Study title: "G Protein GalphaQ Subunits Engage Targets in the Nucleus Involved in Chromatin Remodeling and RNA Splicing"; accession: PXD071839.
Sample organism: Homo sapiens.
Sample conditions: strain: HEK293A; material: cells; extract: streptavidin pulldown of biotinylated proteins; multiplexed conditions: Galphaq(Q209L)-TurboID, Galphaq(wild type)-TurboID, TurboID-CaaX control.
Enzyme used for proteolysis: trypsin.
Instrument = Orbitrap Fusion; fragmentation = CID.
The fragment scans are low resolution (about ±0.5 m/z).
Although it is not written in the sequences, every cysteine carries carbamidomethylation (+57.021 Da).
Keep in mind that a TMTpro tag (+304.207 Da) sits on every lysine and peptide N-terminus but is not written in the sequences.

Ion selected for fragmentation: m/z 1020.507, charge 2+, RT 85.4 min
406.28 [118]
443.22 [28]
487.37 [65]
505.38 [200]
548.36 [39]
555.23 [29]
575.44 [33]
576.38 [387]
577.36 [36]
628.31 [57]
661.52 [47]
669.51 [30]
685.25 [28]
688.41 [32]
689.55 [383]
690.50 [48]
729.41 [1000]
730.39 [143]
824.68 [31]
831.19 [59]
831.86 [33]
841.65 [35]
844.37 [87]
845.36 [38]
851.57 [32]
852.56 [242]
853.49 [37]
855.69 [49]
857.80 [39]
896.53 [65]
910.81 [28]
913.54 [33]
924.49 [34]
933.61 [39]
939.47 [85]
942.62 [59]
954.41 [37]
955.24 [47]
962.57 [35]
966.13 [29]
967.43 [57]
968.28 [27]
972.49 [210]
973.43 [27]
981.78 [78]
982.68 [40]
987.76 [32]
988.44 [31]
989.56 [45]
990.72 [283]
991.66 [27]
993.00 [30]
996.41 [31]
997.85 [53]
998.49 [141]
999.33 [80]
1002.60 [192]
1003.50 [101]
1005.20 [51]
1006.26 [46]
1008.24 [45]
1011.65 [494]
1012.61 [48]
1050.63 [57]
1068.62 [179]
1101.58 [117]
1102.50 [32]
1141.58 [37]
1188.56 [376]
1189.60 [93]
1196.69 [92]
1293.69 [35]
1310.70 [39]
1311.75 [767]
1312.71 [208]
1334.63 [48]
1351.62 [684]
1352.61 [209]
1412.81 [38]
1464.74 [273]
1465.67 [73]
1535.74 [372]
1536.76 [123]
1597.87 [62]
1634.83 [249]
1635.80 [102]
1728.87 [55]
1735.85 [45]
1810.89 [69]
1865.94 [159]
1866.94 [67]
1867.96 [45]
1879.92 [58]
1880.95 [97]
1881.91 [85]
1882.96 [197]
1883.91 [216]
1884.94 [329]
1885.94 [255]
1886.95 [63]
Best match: TVAIYSEQDTGQMHR (prob. 0.99)
Modifications: only the fixed ones | Explained intensity: 69% | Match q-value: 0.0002 | Protein: Pyruvate carboxylase, mitochondrial (PC, P11498) | Position in protein: 63-77 | Species: Homo sapiens | Measured neutral mass: 2038.999 Da
Assignments:
443.22 → y3
628.31 → y5
729.41 → y6
844.37 → y7
972.49 → y8
1101.58 → y9
1188.56 → y10
1351.62 → y11
1464.74 → y12
1535.74 → y13
1634.83 → y14
406.28 → b1
505.38 → b2
576.38 → b3
689.55 → b4
852.56 → b5
939.47 → b6
1068.62 → b7
1196.69 → b8
1311.75 → b9
1412.81 → b10
1597.87 → b12
1728.87 → b13
1865.94 → b14
954.41 → y8-H2O
1334.63 → y11-NH3
487.37 → b2-H2O
1050.63 → b7-H2O
1293.69 → b9-H2O
548.36 → a3
661.52 → a4
1011.65 → parent-H2O++
577.36 → b3 isotope
690.50 → b4 isotope
730.39 → y6 isotope
845.36 → y7 isotope
853.49 → b5 isotope
973.43 → y8 isotope
1102.50 → y9 isotope
1189.60 → y10 isotope
1312.71 → b9 isotope
1352.61 → y11 isotope
1465.67 → y12 isotope
1536.76 → y13 isotope
1635.80 → y14 isotope
1866.94 → b14 isotope